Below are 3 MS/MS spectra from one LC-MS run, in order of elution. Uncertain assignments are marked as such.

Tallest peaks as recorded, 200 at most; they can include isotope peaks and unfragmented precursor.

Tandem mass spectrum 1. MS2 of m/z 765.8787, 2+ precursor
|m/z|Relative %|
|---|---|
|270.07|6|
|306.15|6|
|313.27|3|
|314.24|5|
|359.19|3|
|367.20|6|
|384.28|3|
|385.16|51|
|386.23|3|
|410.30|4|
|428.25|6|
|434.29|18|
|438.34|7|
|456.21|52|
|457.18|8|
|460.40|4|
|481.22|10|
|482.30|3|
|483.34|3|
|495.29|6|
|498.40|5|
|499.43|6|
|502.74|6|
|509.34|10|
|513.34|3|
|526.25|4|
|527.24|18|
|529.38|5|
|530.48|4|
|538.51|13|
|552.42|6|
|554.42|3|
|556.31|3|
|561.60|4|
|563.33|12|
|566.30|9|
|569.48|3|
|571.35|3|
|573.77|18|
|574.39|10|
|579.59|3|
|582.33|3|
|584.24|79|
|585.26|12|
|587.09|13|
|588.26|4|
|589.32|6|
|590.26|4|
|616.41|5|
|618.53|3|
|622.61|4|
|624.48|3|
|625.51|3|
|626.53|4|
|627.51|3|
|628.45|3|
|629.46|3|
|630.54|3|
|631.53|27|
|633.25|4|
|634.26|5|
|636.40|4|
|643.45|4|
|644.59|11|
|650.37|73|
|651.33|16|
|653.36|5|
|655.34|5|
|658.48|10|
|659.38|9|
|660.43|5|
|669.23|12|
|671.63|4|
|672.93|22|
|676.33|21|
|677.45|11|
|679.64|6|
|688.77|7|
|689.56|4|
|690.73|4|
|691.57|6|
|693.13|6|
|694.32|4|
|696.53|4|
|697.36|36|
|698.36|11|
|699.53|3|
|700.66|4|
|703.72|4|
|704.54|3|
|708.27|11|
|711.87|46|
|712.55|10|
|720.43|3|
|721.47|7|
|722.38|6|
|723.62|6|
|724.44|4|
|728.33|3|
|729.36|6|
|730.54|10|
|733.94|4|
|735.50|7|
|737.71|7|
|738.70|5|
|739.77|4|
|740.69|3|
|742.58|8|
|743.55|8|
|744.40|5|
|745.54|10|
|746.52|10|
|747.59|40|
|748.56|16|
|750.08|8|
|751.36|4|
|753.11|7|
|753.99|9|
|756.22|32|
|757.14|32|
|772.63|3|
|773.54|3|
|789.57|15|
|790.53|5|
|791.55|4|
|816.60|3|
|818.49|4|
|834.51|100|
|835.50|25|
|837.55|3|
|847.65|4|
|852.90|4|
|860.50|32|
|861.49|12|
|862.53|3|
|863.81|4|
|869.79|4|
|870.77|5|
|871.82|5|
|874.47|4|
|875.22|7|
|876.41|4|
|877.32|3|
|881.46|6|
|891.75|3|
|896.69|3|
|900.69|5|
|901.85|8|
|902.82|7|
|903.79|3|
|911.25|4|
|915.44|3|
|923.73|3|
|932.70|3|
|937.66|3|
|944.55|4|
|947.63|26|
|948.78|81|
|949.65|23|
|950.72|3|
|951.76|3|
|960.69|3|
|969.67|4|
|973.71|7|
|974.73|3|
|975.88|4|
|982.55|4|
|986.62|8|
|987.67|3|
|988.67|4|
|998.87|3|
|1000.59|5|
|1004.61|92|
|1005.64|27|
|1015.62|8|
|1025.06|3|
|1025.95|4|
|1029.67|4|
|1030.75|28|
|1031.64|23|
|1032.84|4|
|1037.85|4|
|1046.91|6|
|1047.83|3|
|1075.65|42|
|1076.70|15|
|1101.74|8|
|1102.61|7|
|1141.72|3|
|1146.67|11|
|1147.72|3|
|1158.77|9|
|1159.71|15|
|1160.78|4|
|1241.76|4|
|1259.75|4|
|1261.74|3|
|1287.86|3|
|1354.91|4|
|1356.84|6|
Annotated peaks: 306.15 = y2; 434.29 = y3; 563.33 = y4; 650.37 = y5; 834.51 = y7; 947.63 = y8; 1004.61 = y9; 1075.65 = y10; 538.51 = y10²⁺; 1146.67 = y11; 573.77 = y11²⁺; 1261.74 = y12; 631.53 = y12²⁺; 270.07 = b3; 385.16 = b4; 456.21 = b5; 527.24 = b6; 584.24 = b7; 697.36 = b8; 881.46 = b10; 745.54 = y6-H2O; 986.62 = y9-H2O; 367.20 = b4-H2O; 566.30 = b7-H2O; 428.25 = a5; 757.14 = precursor-H2O²⁺; 386.23 = b4 13C; 457.18 = b5 13C; 585.26 = b7 13C; 651.33 = y5 13C; 698.36 = b8 13C; 835.50 = y7 13C; 987.67 = y9-H2O 13C; 1005.64 = y9 13C; 1076.70 = y10 13C; 1147.72 = y11 13C
Peptide candidates:
#1 [Delta:H(2)C(2)]-AGDDAAGLAISEKMR - highly likely, 85%
Modifications: an acetaldehyde adduct on the N-terminus
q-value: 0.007
Order taken from the database: A1-D3, A9-I10, M14-R15

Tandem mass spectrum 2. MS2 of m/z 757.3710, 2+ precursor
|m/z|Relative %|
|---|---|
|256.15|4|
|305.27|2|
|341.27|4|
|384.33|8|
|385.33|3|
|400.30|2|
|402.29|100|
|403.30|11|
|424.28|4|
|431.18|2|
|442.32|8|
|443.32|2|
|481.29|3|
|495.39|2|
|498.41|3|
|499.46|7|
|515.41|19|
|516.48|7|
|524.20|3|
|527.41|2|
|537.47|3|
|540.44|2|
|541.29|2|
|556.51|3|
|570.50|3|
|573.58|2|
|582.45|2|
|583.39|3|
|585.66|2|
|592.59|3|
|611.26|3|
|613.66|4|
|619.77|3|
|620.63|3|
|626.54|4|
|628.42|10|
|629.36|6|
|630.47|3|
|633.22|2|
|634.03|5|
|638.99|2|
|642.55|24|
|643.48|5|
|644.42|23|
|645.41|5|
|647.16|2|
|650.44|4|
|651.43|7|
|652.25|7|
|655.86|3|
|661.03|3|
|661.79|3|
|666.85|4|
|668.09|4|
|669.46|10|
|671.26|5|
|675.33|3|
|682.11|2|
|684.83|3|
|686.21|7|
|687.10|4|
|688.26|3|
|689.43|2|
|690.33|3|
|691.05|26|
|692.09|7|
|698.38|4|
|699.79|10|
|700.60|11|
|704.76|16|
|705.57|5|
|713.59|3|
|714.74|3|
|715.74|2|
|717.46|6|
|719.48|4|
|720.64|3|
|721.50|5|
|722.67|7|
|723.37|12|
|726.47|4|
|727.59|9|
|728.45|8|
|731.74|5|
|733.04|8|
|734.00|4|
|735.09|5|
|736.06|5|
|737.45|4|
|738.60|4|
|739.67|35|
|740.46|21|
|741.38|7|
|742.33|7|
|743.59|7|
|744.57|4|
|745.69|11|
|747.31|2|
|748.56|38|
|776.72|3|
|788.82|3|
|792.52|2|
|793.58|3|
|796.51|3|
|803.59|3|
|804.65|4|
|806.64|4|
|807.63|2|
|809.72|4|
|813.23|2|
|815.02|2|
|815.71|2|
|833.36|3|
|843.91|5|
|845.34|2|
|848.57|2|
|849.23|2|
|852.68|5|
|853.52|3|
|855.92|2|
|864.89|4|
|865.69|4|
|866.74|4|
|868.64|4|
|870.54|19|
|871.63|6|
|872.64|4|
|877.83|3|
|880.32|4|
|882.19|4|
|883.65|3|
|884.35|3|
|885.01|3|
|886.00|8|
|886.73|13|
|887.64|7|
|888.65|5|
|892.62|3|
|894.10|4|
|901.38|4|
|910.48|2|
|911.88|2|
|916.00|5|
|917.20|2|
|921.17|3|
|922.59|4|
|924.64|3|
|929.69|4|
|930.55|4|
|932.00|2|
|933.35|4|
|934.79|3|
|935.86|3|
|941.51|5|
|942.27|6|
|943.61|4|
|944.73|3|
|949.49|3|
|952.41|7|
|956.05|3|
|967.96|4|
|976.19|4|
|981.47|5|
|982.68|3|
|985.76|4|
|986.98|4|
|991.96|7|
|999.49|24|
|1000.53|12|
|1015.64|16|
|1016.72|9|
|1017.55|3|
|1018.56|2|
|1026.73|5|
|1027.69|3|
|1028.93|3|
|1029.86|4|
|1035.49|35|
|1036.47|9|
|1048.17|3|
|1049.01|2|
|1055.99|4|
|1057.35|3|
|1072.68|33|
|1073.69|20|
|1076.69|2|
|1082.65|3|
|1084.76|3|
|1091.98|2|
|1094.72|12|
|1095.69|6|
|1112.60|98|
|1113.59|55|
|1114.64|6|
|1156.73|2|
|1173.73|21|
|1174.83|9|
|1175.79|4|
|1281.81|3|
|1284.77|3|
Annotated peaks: 305.27 = y3; 402.29 = y4; 515.41 = y5; 644.42 = y6; 886.73 = y8; 1015.64 = y9; 1072.68 = y10; 1173.73 = y11; 341.27 = b3; 442.32 = b4; 628.42 = b6; 870.54 = b8; 999.49 = b9; 1112.60 = b10; 384.33 = y4-H2O; 642.55 = y12-H2O²⁺; 691.05 = y13-H2O²⁺; 424.28 = b4-H2O; 481.29 = b5-H2O; 981.47 = b9-H2O; 748.56 = precursor-H2O²⁺; 403.30 = y4 13C; 443.32 = b4 13C; 516.48 = y5 13C; 645.41 = y6 13C; 871.63 = b8 13C; 887.64 = y8 13C; 1000.53 = b9 13C; 1016.72 = y9 13C; 1073.69 = y10 13C; 1113.59 = b10 13C; 1174.83 = y11 13C
Peptide candidates:
#1 N[Deamidated]PQTGEEIEIPASK - highly likely, 90%
#2 NPQ[Deamidated]TGEEIEIPASK - less likely, 5%
Modifications: deamidation on N1
Formula: C64H104N16O26
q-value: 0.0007
Order taken from the database: N1-Q3, E7-I8, A12-K14

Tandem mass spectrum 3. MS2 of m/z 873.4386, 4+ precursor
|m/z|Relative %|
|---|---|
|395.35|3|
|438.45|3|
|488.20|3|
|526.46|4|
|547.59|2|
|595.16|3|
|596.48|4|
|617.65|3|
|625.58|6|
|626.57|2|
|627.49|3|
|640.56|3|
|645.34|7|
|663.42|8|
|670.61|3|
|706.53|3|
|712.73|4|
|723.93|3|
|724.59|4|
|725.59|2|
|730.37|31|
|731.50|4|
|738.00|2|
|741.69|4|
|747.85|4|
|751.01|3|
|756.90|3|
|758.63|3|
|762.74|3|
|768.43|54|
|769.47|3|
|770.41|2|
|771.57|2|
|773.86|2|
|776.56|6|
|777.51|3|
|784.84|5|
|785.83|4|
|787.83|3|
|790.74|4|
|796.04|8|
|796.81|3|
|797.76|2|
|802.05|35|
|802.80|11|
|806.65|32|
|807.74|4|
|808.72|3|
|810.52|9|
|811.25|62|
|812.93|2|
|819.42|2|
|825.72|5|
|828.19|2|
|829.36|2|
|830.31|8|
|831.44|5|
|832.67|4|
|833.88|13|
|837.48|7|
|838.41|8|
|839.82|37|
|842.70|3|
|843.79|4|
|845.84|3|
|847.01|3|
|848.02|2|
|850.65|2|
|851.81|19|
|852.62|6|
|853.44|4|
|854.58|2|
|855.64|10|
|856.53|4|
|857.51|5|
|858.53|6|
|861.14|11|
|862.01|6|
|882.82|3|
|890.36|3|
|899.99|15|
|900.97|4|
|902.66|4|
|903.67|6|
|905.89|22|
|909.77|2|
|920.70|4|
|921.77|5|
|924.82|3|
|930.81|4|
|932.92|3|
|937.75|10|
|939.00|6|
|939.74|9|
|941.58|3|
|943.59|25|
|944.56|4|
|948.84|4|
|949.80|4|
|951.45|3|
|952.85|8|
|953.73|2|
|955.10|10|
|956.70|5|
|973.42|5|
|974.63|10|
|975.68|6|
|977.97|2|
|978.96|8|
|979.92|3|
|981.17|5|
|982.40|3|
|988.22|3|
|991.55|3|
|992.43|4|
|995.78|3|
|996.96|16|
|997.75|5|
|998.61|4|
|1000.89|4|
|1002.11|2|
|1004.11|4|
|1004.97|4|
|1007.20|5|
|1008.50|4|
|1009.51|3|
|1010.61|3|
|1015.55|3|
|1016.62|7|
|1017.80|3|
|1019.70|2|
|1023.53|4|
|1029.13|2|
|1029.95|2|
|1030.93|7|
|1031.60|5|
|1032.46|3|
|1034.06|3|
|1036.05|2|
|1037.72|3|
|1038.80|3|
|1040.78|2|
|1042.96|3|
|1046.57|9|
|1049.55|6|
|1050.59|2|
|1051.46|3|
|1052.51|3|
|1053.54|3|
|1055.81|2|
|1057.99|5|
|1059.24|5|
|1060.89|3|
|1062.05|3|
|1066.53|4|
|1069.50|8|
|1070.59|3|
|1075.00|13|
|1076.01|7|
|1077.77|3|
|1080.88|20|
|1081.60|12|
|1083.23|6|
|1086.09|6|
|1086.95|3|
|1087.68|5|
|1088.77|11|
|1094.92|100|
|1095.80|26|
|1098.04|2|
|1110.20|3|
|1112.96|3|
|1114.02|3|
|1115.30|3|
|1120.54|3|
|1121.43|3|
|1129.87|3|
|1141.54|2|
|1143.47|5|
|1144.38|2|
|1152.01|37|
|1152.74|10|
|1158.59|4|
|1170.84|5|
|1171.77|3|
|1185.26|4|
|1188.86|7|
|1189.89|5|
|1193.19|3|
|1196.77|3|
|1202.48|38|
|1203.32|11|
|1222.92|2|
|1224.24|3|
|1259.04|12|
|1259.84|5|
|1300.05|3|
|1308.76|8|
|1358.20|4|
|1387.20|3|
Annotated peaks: 996.96 = y17²⁺; 1094.92 = y19²⁺; 730.37 = y19³⁺; 1152.01 = y20²⁺; 768.43 = y20³⁺; 1202.48 = y21²⁺; 802.05 = y21³⁺; 1259.04 = y22²⁺; 839.82 = y22³⁺; 1308.76 = y23²⁺; 905.89 = y24³⁺; 943.59 = y25³⁺; 663.42 = b6; 974.63 = b9; 1087.68 = b10; 1069.50 = b10-H2O; 899.99 = b17-H2O²⁺ or y24-H2O³⁺; 975.68 = b9 13C; 1070.59 = b10-H2O 13C
Peptide candidates:
#1 YSPDSIIVVLTN[Deamidated]PVDAMTYAVYKESGFPKER - less likely, 25%
#2 YSPDSIIVVLTNPVDAMTYAVYKESGFPKER[Deamidated] - less likely, 10%

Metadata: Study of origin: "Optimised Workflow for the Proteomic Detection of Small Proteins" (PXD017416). Species: Bacillus subtilis subsp. subtilis str. 168. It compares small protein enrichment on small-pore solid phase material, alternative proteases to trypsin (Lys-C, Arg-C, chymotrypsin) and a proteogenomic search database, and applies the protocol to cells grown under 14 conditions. Sample conditions: strain: 168 trp+; material: cells (intracellular proteins); extract: Arg-C digest; method: LTQ Orbitrap Elite, CID. Cleavage enzyme: trypsin. Method used for fragmentation: CID. Fragment m/z values are accurate only to about 0.5.